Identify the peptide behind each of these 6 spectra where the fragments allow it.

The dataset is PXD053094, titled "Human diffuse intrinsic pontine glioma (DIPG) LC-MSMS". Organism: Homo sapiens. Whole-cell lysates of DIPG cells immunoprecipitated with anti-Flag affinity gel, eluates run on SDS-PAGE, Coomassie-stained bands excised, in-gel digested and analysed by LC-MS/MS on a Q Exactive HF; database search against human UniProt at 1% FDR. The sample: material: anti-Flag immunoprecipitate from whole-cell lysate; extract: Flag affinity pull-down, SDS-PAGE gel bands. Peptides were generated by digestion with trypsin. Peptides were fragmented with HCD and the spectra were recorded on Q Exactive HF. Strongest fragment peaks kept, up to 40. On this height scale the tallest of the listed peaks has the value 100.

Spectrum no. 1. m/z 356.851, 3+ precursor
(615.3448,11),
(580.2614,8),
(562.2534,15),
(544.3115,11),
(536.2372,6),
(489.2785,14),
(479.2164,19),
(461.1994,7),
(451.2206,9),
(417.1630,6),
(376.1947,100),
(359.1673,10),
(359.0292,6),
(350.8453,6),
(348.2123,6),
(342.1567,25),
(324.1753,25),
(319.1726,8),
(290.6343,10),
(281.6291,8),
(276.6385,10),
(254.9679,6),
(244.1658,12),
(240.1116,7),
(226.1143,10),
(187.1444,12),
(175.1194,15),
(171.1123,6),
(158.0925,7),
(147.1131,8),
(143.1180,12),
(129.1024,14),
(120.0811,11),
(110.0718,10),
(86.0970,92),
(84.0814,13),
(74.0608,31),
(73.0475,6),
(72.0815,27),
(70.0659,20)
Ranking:
* [+57.0215]-FHHTIGGSR | medium, 75%
* another sequence or form | very low, 25%
Peak assignments: 175.12 y1, 319.17 y3, 376.19 y4, 489.28 y5, 342.16 b2, 479.22 b3, 240.11 b3^2, 580.26 b4, 290.63 b4^2, 158.09 y1-17, 359.17 y4-17, 562.25 b4-18, 281.63 b4-18^2, 451.22 a3, 350.85 prec-18^3, 143.12 internal-IG-28, 171.11 internal-IG, 74.06 immonium T, 86.10 immonium L/I, 110.07 immonium H, 120.08 immonium F

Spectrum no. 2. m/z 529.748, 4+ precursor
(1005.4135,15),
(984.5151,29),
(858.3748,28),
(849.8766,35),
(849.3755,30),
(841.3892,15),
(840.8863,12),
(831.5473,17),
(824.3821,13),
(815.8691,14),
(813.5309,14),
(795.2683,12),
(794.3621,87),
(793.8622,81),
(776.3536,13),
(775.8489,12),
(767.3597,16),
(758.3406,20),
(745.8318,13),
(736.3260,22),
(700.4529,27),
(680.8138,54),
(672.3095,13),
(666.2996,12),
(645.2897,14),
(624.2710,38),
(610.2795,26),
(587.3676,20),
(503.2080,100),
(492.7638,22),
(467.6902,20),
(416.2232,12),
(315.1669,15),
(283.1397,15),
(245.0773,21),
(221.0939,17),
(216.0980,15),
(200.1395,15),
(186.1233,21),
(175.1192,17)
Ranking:
* TNGKEPELLEPIPYEFMA plus a calcium ion in place of two protons (+37.947 Da), site not determined | very low, 35%
* another sequence or form | medium, 65%
Peak assignments: 221.09 y2, 795.27 y6, 1005.41 y8, 216.10 b2, 610.28 b6-17

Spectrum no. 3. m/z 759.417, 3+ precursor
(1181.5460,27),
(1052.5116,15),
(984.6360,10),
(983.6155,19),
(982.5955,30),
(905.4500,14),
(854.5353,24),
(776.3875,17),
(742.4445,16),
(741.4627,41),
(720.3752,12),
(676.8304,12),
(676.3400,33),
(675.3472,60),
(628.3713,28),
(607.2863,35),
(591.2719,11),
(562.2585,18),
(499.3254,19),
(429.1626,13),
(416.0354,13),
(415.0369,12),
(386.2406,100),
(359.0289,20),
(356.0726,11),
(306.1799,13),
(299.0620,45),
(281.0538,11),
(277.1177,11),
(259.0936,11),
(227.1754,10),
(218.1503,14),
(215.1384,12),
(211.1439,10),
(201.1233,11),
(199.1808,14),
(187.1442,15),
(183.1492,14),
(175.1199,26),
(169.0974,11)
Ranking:
* [+57.0215]-LYNNITFEELGALLEIPAAK | medium, 70%
* another sequence or form | very low, 30%
Peak assignments: 218.15 y2, 386.24 y4, 499.33 y5, 628.37 y6, 854.54 y8, 982.60 y10, 562.26 b4, 675.35 b5, 776.39 b6, 1052.51 b8, 1181.55 b9, 201.12 y2-17, 905.45 b7-18, 306.18 a2, 169.10 internal-PA, 183.15 internal-IP-28, 187.14 internal-IT-28, 199.18 internal-LL-28, 211.14 internal-IP, 215.14 internal-IT, 227.18 internal-LL, 259.09 internal-EE, 277.12 internal-FE

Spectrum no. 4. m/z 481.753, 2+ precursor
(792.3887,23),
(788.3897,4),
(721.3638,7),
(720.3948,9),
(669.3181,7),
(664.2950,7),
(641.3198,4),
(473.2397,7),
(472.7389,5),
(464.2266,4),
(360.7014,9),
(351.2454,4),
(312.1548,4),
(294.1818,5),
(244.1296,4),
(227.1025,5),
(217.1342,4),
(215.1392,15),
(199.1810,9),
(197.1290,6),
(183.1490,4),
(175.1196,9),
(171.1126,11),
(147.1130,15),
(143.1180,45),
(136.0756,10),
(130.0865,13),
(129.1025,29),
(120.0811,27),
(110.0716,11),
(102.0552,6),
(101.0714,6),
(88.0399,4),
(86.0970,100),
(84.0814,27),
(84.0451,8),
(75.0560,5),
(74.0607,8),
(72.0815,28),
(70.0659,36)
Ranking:
* GIAYIEFK with a sodium ion in place of a proton (+21.982 Da) (unlocalised) | fairly high, 90%
Species: Homo sapiens
Peak assignments: 147.11 y1, 294.18 y2, 792.39 y6, 171.11 b2, 669.32 b6, 129.10 y1-18, 130.09 y1-17, 143.12 a2, 473.24 prec-17^2, 84.08 immonium K-17, 86.10 immonium L/I, 120.08 immonium F, 136.08 immonium Y

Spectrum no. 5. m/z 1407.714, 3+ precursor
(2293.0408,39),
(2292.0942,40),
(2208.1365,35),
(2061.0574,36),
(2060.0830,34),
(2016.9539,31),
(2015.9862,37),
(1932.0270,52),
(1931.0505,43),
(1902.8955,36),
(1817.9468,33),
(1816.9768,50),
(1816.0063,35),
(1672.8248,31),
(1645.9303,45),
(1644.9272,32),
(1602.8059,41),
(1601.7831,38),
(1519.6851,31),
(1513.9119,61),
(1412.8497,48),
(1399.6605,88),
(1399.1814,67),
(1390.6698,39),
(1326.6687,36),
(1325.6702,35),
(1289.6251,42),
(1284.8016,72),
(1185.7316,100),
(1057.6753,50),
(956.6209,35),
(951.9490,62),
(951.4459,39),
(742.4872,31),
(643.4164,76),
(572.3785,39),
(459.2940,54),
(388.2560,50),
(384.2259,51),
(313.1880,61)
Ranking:
* AIQAYGMKPHDIFEANDLFEN[+0.9840]GNMTQVQTTLVALAGLAK | medium, 70%
* AIQAYGMKPHDIFEANDLFENGNMTQVQTTLVALAGLAK via the M+1 peak | very low, 20%
Species: Homo sapiens
Peak assignments under the best match: 388.26 y4, 459.29 y5, 572.38 y6, 643.42 y7, 742.49 y8, 956.62 y10, 1057.68 y11, 1185.73 y12, 1284.80 y13, 1412.85 y14, 1513.91 y15, 1644.93 y16, 1816.01 y18, 1931.05 y19, 2060.08 y20, 313.19 b3, 384.23 b4, 1325.67 b12, 1601.78 b14, 1672.82 b15, 951.45 b17^2, 951.95 b17^2 iso1, 1326.67 b12 iso1, 1645.93 y16 iso1

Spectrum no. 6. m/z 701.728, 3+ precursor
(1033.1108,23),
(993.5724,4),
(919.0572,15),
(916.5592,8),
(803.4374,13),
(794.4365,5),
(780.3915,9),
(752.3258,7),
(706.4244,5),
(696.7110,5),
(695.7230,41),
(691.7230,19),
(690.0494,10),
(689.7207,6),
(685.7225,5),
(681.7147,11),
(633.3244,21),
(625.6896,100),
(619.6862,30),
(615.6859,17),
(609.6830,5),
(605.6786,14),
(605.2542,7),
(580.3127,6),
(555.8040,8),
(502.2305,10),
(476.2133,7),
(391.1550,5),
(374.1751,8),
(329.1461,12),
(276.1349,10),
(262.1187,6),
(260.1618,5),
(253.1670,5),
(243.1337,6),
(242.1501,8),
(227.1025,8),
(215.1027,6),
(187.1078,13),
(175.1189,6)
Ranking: unassigned